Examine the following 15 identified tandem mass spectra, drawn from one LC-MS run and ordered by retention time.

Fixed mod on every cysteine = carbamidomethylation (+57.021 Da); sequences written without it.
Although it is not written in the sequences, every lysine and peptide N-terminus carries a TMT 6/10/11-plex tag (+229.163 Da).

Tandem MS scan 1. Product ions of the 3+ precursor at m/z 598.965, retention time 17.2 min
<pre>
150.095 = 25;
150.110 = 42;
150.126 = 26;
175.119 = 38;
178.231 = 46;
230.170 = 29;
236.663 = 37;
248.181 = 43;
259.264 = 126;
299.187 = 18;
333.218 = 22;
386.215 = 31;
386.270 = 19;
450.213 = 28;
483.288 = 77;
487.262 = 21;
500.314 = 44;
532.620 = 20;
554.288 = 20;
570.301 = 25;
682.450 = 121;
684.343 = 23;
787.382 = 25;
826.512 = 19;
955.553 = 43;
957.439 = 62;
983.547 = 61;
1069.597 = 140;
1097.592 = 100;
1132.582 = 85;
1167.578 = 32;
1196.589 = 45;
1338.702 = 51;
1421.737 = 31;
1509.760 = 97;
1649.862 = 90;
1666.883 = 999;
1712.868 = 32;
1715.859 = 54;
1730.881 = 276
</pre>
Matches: {"RNPIGSENM[Oxidation]TGM[Oxidation]AR": "90%"}
Elemental formula: C68[13C]4H124N23[15N]O25S2; Monoisotopic mass: 1793.8715 Da; Intensity explained: 22%; Protein: Adenylosuccinate lyase (purB, P12047); Order not fixed by the main ion series: I4-E7, M9-T10, G11-A13
Labelled peaks:
175.119 y1
230.170 whole tag
299.187 b3^2+
386.215 y4-CH4SO
386.270 b1
450.213 y4
483.288 b2-NH3
487.262 y5-CH4SO
500.314 b2
955.553 a7
983.547 b7
1069.597 a8
1097.592 b8
1338.702 b11-CH4SO

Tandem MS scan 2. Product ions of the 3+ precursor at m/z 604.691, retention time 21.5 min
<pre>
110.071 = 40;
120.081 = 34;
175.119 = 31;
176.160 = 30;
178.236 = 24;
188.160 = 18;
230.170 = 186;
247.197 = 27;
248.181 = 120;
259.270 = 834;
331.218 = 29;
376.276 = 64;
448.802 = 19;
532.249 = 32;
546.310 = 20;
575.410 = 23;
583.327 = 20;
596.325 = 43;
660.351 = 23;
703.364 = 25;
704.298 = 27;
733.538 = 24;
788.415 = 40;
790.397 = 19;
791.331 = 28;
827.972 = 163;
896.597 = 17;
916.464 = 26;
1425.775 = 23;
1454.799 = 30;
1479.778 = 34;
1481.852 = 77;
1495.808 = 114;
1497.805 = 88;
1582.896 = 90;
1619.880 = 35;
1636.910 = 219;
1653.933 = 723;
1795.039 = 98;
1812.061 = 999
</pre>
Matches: {"TSQNQQYKK": "90%"}
Elemental formula: C71[13C]12H137N18[15N]3O23; Monoisotopic mass: 1811.0510 Da; Intensity explained: 34%; Protein: Uncharacterized protein YuzL (yuzL, C0H3R0); Order not fixed by the main ion series: S2-Q3
Labelled peaks:
230.170 whole tag
331.218 b1
376.276 y1
448.802 y3^2+
546.310 b3
660.351 b4
733.538 y2
788.415 b5
896.597 y3
916.464 b6
1481.852 y8
1812.061 precursor

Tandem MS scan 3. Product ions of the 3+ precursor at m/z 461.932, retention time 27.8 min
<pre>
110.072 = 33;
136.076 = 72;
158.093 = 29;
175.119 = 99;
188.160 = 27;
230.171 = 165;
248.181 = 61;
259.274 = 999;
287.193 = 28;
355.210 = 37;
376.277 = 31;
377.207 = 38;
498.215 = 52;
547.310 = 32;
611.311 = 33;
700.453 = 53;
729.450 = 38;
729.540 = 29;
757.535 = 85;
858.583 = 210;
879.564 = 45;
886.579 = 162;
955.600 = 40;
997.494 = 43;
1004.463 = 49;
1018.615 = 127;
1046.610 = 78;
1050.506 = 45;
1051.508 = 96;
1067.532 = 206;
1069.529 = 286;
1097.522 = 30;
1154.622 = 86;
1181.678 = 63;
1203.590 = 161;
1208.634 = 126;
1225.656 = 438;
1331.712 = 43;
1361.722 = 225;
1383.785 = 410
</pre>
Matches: {"GLKECYR": "90%"}
Elemental formula: C55[13C]8H104N14[15N]2O16S; Monoisotopic mass: 1382.7746 Da; Intensity explained: 32%; Protein: Uncharacterized protein YxbB (yxbB, P46326); Order not fixed by the main ion series: L2-K3
Labelled peaks:
136.076 imm. Y
158.093 y1-NH3
175.119 y1
230.171 whole tag
287.193 b1
498.215 y3
729.540 a3
757.535 b3
858.583 a4
886.579 b4
1018.615 a5
1046.610 b5
1383.785 precursor

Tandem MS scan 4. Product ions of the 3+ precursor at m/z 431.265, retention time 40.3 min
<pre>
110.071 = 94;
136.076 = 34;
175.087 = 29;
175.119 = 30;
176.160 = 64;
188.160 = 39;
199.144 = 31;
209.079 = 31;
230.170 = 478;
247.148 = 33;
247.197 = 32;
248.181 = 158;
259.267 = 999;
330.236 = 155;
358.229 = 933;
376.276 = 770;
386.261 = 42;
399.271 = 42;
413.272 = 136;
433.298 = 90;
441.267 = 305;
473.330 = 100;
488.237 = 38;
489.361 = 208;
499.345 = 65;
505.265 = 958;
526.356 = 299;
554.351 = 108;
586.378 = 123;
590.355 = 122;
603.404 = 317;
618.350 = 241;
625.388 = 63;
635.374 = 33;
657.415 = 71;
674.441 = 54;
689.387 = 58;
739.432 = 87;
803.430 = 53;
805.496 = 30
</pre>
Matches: {"QM[Oxidation]LANIK": "99%"}
Elemental formula: C51[13C]8H104N12[15N]2O15S; Monoisotopic mass: 1290.7735 Da; Intensity explained: 68%; Protein: Large ribosomal subunit protein bL35 (rpmI, P55874); Order not fixed by the main ion series: none
Labelled peaks:
230.170 whole tag
330.236 a1
358.229 b1
376.276 y1
441.267 b2-CH4SO
488.237 b2-NH3
489.361 y2
505.265 b2
554.351 b3-CH4SO
586.378 y3-NH3
590.355 a3
603.404 y3
618.350 b3
625.388 b4-CH4SO
657.415 y4-NH3
674.441 y4
689.387 b4
739.432 b5-CH4SO
803.430 b5

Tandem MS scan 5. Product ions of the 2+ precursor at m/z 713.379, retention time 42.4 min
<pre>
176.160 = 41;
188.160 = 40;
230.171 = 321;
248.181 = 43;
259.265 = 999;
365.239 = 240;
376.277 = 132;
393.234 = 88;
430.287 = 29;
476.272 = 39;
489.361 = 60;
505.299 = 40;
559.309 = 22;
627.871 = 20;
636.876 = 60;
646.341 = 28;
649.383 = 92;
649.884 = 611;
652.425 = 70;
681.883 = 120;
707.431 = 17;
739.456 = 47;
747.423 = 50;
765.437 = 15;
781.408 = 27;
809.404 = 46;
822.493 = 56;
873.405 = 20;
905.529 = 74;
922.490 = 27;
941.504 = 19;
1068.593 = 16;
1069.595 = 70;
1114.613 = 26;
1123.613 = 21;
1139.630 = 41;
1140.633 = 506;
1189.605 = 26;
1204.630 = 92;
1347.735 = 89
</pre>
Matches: {"YM[Oxidation]M[Oxidation]SYLK": "90%"}
Elemental formula: C59[13C]8H106N10[15N]2O17S2; Monoisotopic mass: 1424.7449 Da; Intensity explained: 24%; Protein: UPF0154 protein YneF (yneF, P45708); Order not fixed by the main ion series: none
Labelled peaks:
230.171 whole tag
365.239 a1
376.277 y1
393.234 b1
476.272 b2-CH4SO
489.361 y2
652.425 y3
739.456 y4
822.493 y5-CH4SO
873.405 b5-CH4SO

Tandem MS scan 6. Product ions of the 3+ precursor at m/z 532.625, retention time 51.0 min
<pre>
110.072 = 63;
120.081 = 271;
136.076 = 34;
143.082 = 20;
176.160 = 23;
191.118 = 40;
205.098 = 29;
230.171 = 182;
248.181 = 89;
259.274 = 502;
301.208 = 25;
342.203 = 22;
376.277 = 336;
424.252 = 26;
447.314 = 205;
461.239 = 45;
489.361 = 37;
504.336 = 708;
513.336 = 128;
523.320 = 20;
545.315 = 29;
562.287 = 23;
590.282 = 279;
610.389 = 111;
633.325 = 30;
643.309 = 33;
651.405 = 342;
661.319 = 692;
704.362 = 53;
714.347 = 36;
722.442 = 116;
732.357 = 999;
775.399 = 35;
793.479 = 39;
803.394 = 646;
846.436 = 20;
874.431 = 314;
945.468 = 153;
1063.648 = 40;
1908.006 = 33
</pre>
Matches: {"ACEAAAAAFGAK": "99%"}
Elemental formula: C64[13C]8H116N16[15N]2O20S; Monoisotopic mass: 1594.8543 Da; Intensity explained: 83%; Protein: Amidohydrolase AmhX (amhX, P54983); Order not fixed by the main ion series: none
Labelled peaks:
120.081 imm. F
143.082 int(AA)
205.098 int(FG)
230.171 whole tag
301.208 b1
376.277 y1
424.252 y7-NH3^2+
447.314 y2
461.239 b2
504.336 y3
562.287 a3
590.282 b3
633.325 a4
643.309 b4-H2O
651.405 y4
661.319 b4
704.362 a5
714.347 b5-H2O
722.442 y5
732.357 b5
775.399 a6
793.479 y6
803.394 b6
846.436 a7
874.431 b7
945.468 b8

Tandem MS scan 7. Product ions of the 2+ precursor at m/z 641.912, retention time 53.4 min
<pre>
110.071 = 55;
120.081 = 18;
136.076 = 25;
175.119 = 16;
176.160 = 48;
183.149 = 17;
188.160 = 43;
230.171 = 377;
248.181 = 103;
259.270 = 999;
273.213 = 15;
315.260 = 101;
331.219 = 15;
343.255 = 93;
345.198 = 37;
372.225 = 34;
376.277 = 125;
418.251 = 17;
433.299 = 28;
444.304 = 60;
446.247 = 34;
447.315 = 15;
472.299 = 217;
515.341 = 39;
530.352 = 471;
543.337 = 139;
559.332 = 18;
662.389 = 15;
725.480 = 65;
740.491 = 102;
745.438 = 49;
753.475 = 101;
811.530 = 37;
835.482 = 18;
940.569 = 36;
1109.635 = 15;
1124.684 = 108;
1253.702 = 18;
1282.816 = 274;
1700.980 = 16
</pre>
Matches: {"IEAPIPGK": "99%"}
Elemental formula: C54[13C]8H105N11[15N]2O15; Monoisotopic mass: 1281.8062 Da; Intensity explained: 56%; Order not fixed by the main ion series: P4-I5
Labelled peaks:
230.171 whole tag
315.260 a1
343.255 b1
376.277 y1
433.299 y2
444.304 a2
472.299 b2
515.341 a3
530.352 y3
543.337 b3
725.480 a5
740.491 y5
753.475 b5
811.530 y6
940.569 y7
1282.816 precursor

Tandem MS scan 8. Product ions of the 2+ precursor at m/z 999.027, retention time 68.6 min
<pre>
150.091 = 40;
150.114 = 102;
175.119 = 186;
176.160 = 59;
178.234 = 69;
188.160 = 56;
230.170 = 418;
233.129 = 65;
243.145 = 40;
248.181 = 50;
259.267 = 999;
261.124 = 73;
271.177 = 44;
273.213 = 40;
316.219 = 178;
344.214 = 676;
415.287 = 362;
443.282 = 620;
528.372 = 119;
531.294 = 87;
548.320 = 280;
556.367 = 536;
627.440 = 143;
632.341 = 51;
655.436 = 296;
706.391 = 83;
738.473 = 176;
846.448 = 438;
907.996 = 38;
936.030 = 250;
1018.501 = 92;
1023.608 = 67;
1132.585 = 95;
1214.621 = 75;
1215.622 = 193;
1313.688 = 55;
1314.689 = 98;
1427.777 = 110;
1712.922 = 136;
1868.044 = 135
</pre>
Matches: {"NVIVM[Oxidation]IGDGM[Oxidation]GTPYIR": "90%"}
Elemental formula: C84[13C]4H146N21[15N]O26S2; Monoisotopic mass: 1996.0325 Da; Intensity explained: 65%; Protein: Alkaline phosphatase 4 (phoA, P19406); Order not fixed by the main ion series: M5-M10, G11-T12, P13-I15
Labelled peaks:
175.119 y1
230.170 whole tag
233.129 int(PY-CO)
261.124 int(PY)
271.177 y2-NH3
316.219 a1
344.214 b1
415.287 a2
443.282 b2
528.372 a3
531.294 y4-NH3
548.320 y4
556.367 b3
627.440 a4
632.341 y5-NH3
655.436 b4
706.391 y6
738.473 b5-CH4SO
846.448 y8-CH4SO
1018.501 y10-CH4SO
1023.608 b8-CH4SO

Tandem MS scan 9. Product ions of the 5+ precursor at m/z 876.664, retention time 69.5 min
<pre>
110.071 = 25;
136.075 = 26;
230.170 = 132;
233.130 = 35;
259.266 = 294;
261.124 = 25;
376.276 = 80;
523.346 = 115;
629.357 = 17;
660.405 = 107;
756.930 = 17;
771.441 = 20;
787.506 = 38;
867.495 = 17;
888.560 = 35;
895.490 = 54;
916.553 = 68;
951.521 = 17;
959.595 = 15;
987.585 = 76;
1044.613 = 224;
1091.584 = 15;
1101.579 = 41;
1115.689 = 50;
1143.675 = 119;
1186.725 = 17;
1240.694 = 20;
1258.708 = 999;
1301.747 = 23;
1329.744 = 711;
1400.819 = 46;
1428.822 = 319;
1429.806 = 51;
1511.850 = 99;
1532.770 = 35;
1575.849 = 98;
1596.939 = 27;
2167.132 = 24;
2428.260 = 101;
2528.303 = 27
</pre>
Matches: {"KAEEAGVDAVM[Oxidation]LVTPYYNKPSQEGM[Oxidation]YQHFK": "90%"}
Elemental formula: C186[13C]16H312N42[15N]4O57S2; Monoisotopic mass: 4378.2789 Da; Intensity explained: 86%; Protein: 4-hydroxy-tetrahydrodipicolinate synthase (dapA, Q04796); Order not fixed by the main ion series: K1-E3, L12-M25, Y26-Q27
Labelled peaks:
110.071 imm. H
136.075 imm. Y
230.170 whole tag
233.130 int(PY-CO)
261.124 int(PY)
376.276 y1
523.346 y2
660.405 y3
771.441 y4-NH3
787.506 b3
888.560 a4
895.490 int(PYYNK)
916.553 b4
951.521 y5
959.595 a5
987.585 b5
1044.613 b6
1091.584 y7-CH4SO
1115.689 a7
1143.675 b7
1240.694 b8-H2O
1258.708 b8
1301.747 a9
1329.744 b9
1400.819 a10
1428.822 b10
1511.850 b11-CH4SO
1532.770 y11-CH4SO
1575.849 b11
2167.132 y14-CH4SO
2528.303 y17-CH4SO

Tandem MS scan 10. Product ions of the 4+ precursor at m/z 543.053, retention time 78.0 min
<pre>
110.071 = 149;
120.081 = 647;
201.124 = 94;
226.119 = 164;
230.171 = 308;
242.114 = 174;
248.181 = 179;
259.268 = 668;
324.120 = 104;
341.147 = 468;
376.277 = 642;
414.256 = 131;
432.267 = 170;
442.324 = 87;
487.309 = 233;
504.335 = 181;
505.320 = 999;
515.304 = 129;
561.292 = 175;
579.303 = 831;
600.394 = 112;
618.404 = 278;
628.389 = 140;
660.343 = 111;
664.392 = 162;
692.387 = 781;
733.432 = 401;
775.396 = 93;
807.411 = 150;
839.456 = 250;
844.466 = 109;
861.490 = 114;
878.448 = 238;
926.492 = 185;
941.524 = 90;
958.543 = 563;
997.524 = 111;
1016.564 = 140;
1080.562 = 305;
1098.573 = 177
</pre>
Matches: {"TTM[Oxidation]LFSATLPQDIEK": "99%"}
Elemental formula: C91[13C]8H163N19[15N]2O30S; Monoisotopic mass: 2168.1805 Da; Intensity explained: 79%; Protein: ATP-dependent RNA helicase DbpA (dbpA, P42305); Order not fixed by the main ion series: T1-T2
Labelled peaks:
120.081 imm. F
226.119 int(PQ)
230.171 whole tag
341.147 int(PQD)
376.277 y1
414.256 b2-H2O
432.267 b2
487.309 y2-H2O
505.320 y2
515.304 b3-CH4SO
561.292 b3-H2O
579.303 b3
600.394 y3-H2O
618.404 y3
628.389 b4-CH4SO
664.392 a4
692.387 b4
733.432 y4
839.456 b5
844.466 y5-NH3
861.490 y5
926.492 b6
941.524 y6-NH3
958.543 y6
997.524 b7
1080.562 b8-H2O
1098.573 b8

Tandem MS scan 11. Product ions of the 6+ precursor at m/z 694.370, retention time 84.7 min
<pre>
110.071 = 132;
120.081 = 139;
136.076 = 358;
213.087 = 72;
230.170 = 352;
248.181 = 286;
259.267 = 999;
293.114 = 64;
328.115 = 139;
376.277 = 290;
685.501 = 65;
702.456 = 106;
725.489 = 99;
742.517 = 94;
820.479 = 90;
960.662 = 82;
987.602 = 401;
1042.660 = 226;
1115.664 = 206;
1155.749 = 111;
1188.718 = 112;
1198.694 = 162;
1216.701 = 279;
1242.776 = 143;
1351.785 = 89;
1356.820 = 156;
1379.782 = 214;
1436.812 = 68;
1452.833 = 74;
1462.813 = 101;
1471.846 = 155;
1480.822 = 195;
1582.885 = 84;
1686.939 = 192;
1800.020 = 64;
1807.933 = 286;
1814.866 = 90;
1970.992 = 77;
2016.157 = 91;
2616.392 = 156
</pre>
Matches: {"VKWDQTYTPDDYVYEISQDNSLSNVPLRK": "99%"}
Elemental formula: C179[13C]12H293N42[15N]3O58; Monoisotopic mass: 4160.1675 Da; Intensity explained: 68%; Protein: D-alanyl-D-alanine carboxypeptidase DacA (dacA, P08750); Order not fixed by the main ion series: V1-D4, P9-D11, V13-E15, S17-Q18, S23-V25, P26-R28
Labelled peaks:
136.076 imm. Y
213.087 int(PD)
230.170 whole tag
293.114 int(YE)
328.115 int(PDD)
376.277 y1
725.489 y4-NH3
742.517 y4
987.602 b4
1042.660 y7
1115.664 b5
1155.749 y8
1188.718 a6
1198.694 b6-H2O
1216.701 b6
1242.776 y9
1351.785 a7
1356.820 y10
1379.782 b7
1452.833 a8
1462.813 b8-H2O
1471.846 y11
1480.822 b8
1582.885 y12-NH3
1686.939 y13
1800.020 y14
1807.933 b11
1970.992 b12

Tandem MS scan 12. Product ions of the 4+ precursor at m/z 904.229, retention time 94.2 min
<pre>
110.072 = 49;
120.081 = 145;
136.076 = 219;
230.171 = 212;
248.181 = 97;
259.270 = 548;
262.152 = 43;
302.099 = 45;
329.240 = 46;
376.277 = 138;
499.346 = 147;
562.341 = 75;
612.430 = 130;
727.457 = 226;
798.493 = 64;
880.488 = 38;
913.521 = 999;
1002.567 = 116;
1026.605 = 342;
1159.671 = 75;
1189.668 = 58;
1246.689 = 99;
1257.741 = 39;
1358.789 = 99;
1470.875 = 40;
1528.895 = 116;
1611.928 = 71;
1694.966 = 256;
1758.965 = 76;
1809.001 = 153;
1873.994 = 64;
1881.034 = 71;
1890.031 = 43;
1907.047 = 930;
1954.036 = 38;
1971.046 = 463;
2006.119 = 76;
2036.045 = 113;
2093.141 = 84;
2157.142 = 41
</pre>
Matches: {"VGLIDADIYGFSVPDM[Oxidation]M[Oxidation]GITVRPTIEGEK": "99%"}
Elemental formula: C155[13C]8H263N35[15N]2O50S2; Monoisotopic mass: 3612.8825 Da; Intensity explained: 60%; Protein: Iron-sulfur cluster carrier protein (salA, P50863); Order not fixed by the main ion series: G2-L3, F11-M17, G18-I19, V21-R22, P23-E26, G27-E28
Labelled peaks:
120.081 imm. F
136.076 imm. Y
230.171 whole tag
302.099 int(DAD)
329.240 b1
376.277 y1
499.346 b3
562.341 y3
612.430 b4
727.457 b5
798.493 b6
913.521 b7
1002.567 y7
1026.605 b8
1189.668 b9
1246.689 b10
1257.741 y9
1358.789 y10
1528.895 y12
1611.928 y13-CH4SO
1758.965 y14-CH4SO
1873.994 y15-CH4SO
1971.046 y16-CH4SO
2157.142 y18-CH4SO

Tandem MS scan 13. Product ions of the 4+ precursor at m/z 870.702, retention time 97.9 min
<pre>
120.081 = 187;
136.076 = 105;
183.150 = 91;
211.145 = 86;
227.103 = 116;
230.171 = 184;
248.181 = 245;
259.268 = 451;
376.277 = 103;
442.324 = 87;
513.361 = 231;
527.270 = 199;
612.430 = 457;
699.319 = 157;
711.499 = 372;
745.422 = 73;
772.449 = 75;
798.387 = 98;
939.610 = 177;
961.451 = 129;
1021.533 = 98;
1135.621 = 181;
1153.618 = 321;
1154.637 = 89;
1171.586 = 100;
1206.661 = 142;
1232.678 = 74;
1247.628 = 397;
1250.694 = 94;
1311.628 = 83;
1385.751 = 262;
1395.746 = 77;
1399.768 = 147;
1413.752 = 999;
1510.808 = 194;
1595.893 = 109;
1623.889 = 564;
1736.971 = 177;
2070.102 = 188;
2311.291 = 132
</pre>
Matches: {"RPGFHVETPYPLLFADVPEFEVSSTM[Oxidation]IR": "90%"}
Elemental formula: C158[13C]4H244N37[15N]O45S; Monoisotopic mass: 3478.7798 Da; Intensity explained: 58%; Protein: Nicotinate-nucleotide adenylyltransferase (nadD, P54455); Order not fixed by the main ion series: R1-T8, F14-D16, P18-R28
Labelled peaks:
120.081 imm. F
136.076 imm. Y
183.150 int(PL-CO)
211.145 int(PL)
227.103 int(PE)
230.171 whole tag
745.422 y7-CH4SO
1021.533 y9-CH4SO
1135.621 b8-H2O
1153.618 b8
1232.678 b9-H2O
1247.628 y11-CH4SO
1250.694 b9
1311.628 y11
1385.751 a10
1395.746 b10-H2O
1413.752 b10
1510.808 b11
1595.893 a12
1623.889 b12
1736.971 b13
2070.102 b16

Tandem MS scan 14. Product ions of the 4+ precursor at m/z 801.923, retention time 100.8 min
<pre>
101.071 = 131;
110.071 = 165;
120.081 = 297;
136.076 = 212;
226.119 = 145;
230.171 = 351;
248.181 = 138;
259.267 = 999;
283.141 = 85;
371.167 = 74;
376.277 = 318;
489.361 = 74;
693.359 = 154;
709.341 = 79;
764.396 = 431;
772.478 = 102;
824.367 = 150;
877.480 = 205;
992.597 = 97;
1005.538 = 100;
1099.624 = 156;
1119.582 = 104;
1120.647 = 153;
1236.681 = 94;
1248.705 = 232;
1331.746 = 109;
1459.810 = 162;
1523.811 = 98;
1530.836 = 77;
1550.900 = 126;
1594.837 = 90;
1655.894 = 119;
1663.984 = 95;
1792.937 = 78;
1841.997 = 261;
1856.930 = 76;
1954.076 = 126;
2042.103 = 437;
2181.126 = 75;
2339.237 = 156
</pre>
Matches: {"YNWALQNMISVEESKDSFLDK": "90%"}
Elemental formula: C136[13C]12H229N30[15N]3O43S; Monoisotopic mass: 3203.6781 Da; Intensity explained: 38%; Protein: Spore coat protein S (cotS, P46914); Order not fixed by the main ion series: Y1-W3, M8-I9, S10-V11, E12-D20
Labelled peaks:
101.071 imm. Q
120.081 imm. F
136.076 imm. Y
230.171 whole tag
376.277 y1
693.359 b3
764.396 b4
877.480 b5
1005.538 b6
1119.582 b7
1655.894 y10
1841.997 y12

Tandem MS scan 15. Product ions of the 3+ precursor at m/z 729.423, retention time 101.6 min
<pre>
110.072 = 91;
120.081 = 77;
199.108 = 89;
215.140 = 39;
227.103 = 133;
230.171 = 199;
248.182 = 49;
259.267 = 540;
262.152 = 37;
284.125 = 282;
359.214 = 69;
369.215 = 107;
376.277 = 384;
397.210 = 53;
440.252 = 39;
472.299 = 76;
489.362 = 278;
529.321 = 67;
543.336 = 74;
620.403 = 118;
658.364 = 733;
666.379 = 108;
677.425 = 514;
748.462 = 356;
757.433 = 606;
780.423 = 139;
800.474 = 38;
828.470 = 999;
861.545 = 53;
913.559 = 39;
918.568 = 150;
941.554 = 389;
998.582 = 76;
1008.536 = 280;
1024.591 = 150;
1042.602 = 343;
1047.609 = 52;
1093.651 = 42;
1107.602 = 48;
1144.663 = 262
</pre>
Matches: {"ELADVALTPEGLAGMIK": "99%"}
Elemental formula: C92[13C]8H170N20[15N]2O29S; Monoisotopic mass: 2185.2434 Da; Intensity explained: 79%; Protein: Aspartyl/glutamyl-tRNA(Asn/Gln) amidotransferase subunit B (gatB, O30509); Order not fixed by the main ion series: none
Labelled peaks:
199.108 int(TP)
215.140 int(LT)
227.103 int(PE)
230.171 whole tag
284.125 int(PEG)
359.214 b1
376.277 y1
397.210 int(PEGL)
472.299 b2
489.362 y2
543.336 b3
620.403 y3
658.364 b4
677.425 y4
748.462 y5
757.433 b5
800.474 a6
828.470 b6
861.545 y6
913.559 a7
918.568 y7
941.554 b7
1024.591 b8-H2O
1042.602 b8
1047.609 y8
1144.663 y9

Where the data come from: The sample was taken from Bacillus subtilis PY79. Experimental condition: strain: PY79; material: mature spores; extract: high pH reversed-phase peptide fraction; fraction: 5. The peptides result from digestion with trypsin. Source instrument: Orbitrap Fusion.